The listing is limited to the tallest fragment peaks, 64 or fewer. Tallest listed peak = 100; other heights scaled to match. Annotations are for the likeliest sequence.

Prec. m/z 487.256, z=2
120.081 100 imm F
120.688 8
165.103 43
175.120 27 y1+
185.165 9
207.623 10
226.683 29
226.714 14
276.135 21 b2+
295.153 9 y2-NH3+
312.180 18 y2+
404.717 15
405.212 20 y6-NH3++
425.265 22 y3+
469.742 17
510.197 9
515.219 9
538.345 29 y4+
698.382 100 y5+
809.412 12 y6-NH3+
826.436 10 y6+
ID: FQC(cam)LLHR
How sure: very strong, 99%
Formula: C43H68N14O10S
Theoretical neutral mass: 972.4964 Da
Backbone bonds with an ion: 6 of 6
Protein match: X-ray repair cross-complementing protein 5 (XRCC5, P13010)
Cleavage: one end was not made by the enzyme
Stretches of unproven order: none

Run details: Source species: Homo sapiens. Recorded for this sample: strain: HEK293T; material: nuclear extract; extract: pull-down with biotinylated G4-containing core promoter DNA; treatment: TMPyP4; dose: 20 µM. Protein cleavage by trypsin. Instrument used: Orbitrap Exploris 480. Fragmentation used: HCD.